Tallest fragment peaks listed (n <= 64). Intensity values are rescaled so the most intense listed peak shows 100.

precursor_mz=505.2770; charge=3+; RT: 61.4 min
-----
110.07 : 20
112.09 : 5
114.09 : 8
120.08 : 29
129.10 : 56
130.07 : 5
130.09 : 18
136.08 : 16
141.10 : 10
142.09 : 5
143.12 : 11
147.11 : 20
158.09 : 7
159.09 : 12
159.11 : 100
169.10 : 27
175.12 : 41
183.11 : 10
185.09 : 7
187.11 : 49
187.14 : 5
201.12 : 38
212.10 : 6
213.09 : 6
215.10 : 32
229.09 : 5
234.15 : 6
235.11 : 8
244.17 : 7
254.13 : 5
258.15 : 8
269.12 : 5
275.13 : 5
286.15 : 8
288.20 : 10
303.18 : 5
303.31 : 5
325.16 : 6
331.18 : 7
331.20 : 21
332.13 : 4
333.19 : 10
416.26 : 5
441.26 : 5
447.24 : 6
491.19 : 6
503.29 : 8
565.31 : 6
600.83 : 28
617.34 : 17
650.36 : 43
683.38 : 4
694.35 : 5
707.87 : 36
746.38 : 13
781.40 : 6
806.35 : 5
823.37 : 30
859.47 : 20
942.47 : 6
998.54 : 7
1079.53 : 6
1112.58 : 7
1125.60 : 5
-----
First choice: VDVANRLENSLQR
Confidence: 0.99
Other contenders: none found
Mods: none | Theoretical neutral mass: 1512.8009 Da | Precursor mass error: +5.5 ppm | Matched intensity: 36% | Cleavages seen: 11 of 12 | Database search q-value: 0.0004 | Protein: Periplakin (Ppl, Q9R269) | Organism: Mus musculus | Neutral mass: 1512.809 Da | Order not fixed by the main ion series: N5-R6
Fragment ions:
-----
110.07 : 20 [unassigned]
112.09 : 5 [imm. R-17]
114.09 : 8 [unassigned]
120.08 : 29 [unassigned]
129.10 : 56 [unassigned]
130.07 : 5 [unassigned]
130.09 : 18 [unassigned]
136.08 : 16 [unassigned]
141.10 : 10 [unassigned]
142.09 : 5 [unassigned]
143.12 : 11 [unassigned]
147.11 : 20 [unassigned]
158.09 : 7 [y1-17]
159.09 : 12 [unassigned]
159.11 : 100 [unassigned]
169.10 : 27 [unassigned]
175.12 : 41 [y1]
183.11 : 10 [unassigned]
185.09 : 7 [unassigned]
187.11 : 49 [a2]
187.14 : 5 [unassigned]
201.12 : 38 [unassigned]
212.10 : 6 [unassigned]
213.09 : 6 [unassigned]
215.10 : 32 [b2]
229.09 : 5 [unassigned]
234.15 : 6 [unassigned]
235.11 : 8 [unassigned]
244.17 : 7 [unassigned]
254.13 : 5 [unassigned]
258.15 : 8 [unassigned]
269.12 : 5 [unassigned]
275.13 : 5 [unassigned]
286.15 : 8 [y2-17]
288.20 : 10 [unassigned]
303.18 : 5 [y2]
303.31 : 5 [unassigned]
325.16 : 6 [unassigned]
331.18 : 7 [unassigned]
331.20 : 21 [unassigned]
332.13 : 4 [unassigned]
333.19 : 10 [unassigned]
416.26 : 5 [y3]
441.26 : 5 [internal VANR]
447.24 : 6 [unassigned]
491.19 : 6 [unassigned]
503.29 : 8 [y4]
565.31 : 6 [y9(2+)]
600.83 : 28 [y10(2+)]
617.34 : 17 [y5]
650.36 : 43 [y11(2+)]
683.38 : 4 [unassigned]
694.35 : 5 [unassigned]
707.87 : 36 [y12(2+)]
746.38 : 13 [y6]
781.40 : 6 [unassigned]
806.35 : 5 [unassigned]
823.37 : 30 [unassigned]
859.47 : 20 [y7]
942.47 : 6 [unassigned]
998.54 : 7 [y8-17]
1079.53 : 6 [unassigned]
1112.58 : 7 [y9-17]
1125.60 : 5 [unassigned]
-----

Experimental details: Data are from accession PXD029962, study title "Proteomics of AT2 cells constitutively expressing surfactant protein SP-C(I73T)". Species sampled: Mus musculus. Conditions of this sample: strain: C57BL/6J; material: isolated lung alveolar type 2 cells; genotype: Sftpc I73T knock-in with Emc3 deletion in AT2 cells (I73T/CreERT;Emc3 flox/flox). The protease here was trypsin. Instrument: Q Exactive HF (fragmentation by HCD).